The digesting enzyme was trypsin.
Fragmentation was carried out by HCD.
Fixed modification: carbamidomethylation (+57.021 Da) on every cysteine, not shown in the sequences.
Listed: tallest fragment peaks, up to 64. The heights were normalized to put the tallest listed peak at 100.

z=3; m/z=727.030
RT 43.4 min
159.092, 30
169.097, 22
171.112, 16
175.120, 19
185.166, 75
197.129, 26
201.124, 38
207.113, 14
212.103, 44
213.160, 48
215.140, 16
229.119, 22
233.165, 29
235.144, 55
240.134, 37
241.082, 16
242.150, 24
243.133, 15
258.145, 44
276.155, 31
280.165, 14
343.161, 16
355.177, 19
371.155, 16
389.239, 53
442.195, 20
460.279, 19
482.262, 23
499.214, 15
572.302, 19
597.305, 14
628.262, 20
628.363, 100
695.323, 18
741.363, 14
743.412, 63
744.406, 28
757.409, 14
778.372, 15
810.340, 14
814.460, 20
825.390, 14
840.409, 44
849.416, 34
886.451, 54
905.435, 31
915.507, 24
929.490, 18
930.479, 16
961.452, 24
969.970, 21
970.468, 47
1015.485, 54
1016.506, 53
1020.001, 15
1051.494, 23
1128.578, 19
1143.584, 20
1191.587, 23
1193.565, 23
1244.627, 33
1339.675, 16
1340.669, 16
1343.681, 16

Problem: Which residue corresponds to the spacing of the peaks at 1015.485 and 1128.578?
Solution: Here the gap is 113.093, a match for leucine or isoleucine (L/I) with its residue mass of 113.084.

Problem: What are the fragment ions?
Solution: y_2 = 276.155, y_3 = 389.239, y_4 = 460.279, y_6 = 628.363, y_7 = 757.409, y_8 = 886.451, y_9 = 1015.485, y_10 = 1128.578, y_12 = 1339.675, b_2 = 213.160, b_8 = 840.409, y_2-H2O = 258.145, a_2 = 185.166, int(PAA) = 240.134, int(GPTD) = 371.155, int(PTDQ) = 442.195, int(PAALE) = 482.262, y_12 isotope = 1340.669

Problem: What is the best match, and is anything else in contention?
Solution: VIEGPTDQPNIEEEPAALEK
Estimated probability: 99%
Further peaks fit a co-eluting peptide: AAVENGASHVDISGEPAWIEK [z=3] - b_3 = 242.150, y_6 = 743.412, y_9 = 1016.506, y_12 = 1343.681